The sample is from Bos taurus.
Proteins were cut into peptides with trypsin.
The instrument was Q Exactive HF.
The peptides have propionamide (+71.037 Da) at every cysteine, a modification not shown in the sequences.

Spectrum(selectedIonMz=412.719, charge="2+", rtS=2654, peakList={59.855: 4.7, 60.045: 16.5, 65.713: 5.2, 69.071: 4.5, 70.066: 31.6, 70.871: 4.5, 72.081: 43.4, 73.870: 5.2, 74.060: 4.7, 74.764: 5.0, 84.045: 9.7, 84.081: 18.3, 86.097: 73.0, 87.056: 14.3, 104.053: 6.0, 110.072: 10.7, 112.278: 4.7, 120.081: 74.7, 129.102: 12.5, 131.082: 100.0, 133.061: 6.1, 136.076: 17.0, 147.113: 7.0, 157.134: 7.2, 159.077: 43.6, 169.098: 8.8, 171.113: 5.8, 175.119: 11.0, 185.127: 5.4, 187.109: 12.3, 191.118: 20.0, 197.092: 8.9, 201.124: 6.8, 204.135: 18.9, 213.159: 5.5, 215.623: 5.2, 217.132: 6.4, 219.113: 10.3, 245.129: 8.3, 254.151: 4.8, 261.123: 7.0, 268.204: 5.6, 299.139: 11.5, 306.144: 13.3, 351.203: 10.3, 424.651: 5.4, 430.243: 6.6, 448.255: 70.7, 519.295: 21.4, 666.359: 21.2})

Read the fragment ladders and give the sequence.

The precursor appears at m/z 412.719 with charge 2+; its neutral mass is 823.423 Da.

y ions: C-terminus first, starting mass water plus a proton (19.018):
y1 147.113: +128.095 = K
y2 204.135: +57.022 = G
y3 351.203: +147.068 = F
y4 448.255: +97.052 = P
y5 519.295: +71.040 = A
y6 666.359: +147.064 = F
MH+ - last y ion: 158.07 = a gap, perhaps A + S, or G + T

b series, N-terminal residue first, counted from a proton (1.007):
b2 159.077: +158.070 = a gap, perhaps A + S, or G + T
b3 306.144: +147.067 = F

That gives {158.070}FAPFGK; these steps do not settle the rest.

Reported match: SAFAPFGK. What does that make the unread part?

158.070: SA, 158.069 by calculation
Whole peptide: calculated 823.423 Da, measured 823.423.

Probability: 0.99
Peak assignments:
60.045	a1
70.066	Imm-P
84.081	Imm-K-NH3
120.081	Imm-F
129.102	y1-H2O
131.082	a2
147.113	y1
159.077	b2
169.098	int. AP
187.109	y2-NH3
191.118	int. AF-CO
204.135	y2
217.132	int. PF-CO
219.113	int. AF
245.129	int. PF
306.144	b3
351.203	y3
430.243	y4-H2O
448.255	y4
519.295	y5
666.359	y6